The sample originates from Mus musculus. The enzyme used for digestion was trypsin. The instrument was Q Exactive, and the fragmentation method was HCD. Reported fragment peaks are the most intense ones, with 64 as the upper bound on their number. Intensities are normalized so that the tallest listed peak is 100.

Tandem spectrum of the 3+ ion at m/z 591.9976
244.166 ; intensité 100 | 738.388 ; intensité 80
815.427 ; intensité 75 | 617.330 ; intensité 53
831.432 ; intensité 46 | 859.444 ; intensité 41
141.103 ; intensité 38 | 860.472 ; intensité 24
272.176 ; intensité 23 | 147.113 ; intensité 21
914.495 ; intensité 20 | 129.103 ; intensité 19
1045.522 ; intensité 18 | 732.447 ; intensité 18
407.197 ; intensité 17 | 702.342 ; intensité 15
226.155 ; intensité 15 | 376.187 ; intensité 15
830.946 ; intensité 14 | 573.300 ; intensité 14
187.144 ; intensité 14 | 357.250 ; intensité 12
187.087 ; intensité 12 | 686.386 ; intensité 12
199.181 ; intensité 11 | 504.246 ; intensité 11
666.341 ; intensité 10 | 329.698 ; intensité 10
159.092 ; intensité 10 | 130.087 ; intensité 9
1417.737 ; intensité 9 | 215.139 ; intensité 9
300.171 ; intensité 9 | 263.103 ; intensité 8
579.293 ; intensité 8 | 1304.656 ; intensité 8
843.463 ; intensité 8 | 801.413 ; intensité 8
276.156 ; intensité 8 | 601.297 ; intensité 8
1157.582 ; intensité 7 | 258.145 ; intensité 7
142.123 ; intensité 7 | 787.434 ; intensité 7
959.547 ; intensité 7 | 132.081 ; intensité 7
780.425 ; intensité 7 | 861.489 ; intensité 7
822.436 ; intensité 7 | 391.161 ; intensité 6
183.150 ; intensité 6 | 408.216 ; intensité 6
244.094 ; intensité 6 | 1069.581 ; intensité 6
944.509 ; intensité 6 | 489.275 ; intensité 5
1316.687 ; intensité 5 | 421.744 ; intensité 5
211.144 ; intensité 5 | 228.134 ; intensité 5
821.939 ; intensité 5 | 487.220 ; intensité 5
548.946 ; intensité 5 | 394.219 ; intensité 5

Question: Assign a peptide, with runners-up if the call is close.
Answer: ITSRDIEVQDFLIPK
Chance of being right: 99%

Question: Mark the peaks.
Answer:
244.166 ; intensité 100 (y2) | 738.388 ; intensité 80 (?)
815.427 ; intensité 75 (b7) | 617.330 ; intensité 53 (?)
831.432 ; intensité 46 (?) | 859.444 ; intensité 41 (?)
141.103 ; intensité 38 (?) | 860.472 ; intensité 24 (?)
272.176 ; intensité 23 (?) | 147.113 ; intensité 21 (y1)
914.495 ; intensité 20 (b8) | 129.103 ; intensité 19 (y1-H2O)
1045.522 ; intensité 18 (?) | 732.447 ; intensité 18 (?)
407.197 ; intensité 17 (?) | 702.342 ; intensité 15 (?)
226.155 ; intensité 15 (y2-H2O) | 376.187 ; intensité 15 (int(DFL))
830.946 ; intensité 14 (y14 2+) | 573.300 ; intensité 14 (b5)
187.144 ; intensité 14 (a2) | 357.250 ; intensité 12 (y3)
187.087 ; intensité 12 (?) | 686.386 ; intensité 12 (b6)
199.181 ; intensité 11 (?) | 504.246 ; intensité 11 (int(QDFL))
666.341 ; intensité 10 (?) | 329.698 ; intensité 10 (?)
159.092 ; intensité 10 (?) | 130.087 ; intensité 9 (y1-NH3)
1417.737 ; intensité 9 (b12) | 215.139 ; intensité 9 (b2)
300.171 ; intensité 9 (?) | 263.103 ; intensité 8 (int(DF))
579.293 ; intensité 8 (b10 2+) | 1304.656 ; intensité 8 (b11)
843.463 ; intensité 8 (y7-NH3) | 801.413 ; intensité 8 (?)
276.156 ; intensité 8 (?) | 601.297 ; intensité 8 (?)
1157.582 ; intensité 7 (b10) | 258.145 ; intensité 7 (?)
142.123 ; intensité 7 (?) | 787.434 ; intensité 7 (a7)
959.547 ; intensité 7 (?) | 132.081 ; intensité 7 (?)
780.425 ; intensité 7 (y13 2+) | 861.489 ; intensité 7 (?)
822.436 ; intensité 7 (y14-NH3 2+) | 391.161 ; intensité 6 (int(QDF))
183.150 ; intensité 6 (int(IP-CO)) | 408.216 ; intensité 6 (b7 2+)
244.094 ; intensité 6 (int(QD)) | 1069.581 ; intensité 6 (?)
944.509 ; intensité 6 (?) | 489.275 ; intensité 5 (int(DFLI))
1316.687 ; intensité 5 (?) | 421.744 ; intensité 5 (y7-H2O 2+)
211.144 ; intensité 5 (int(IP)) | 228.134 ; intensité 5 (int(VQ))
821.939 ; intensité 5 (y14-H2O 2+) | 487.220 ; intensité 5 (?)
548.946 ; intensité 5 (?) | 394.219 ; intensité 5 (?)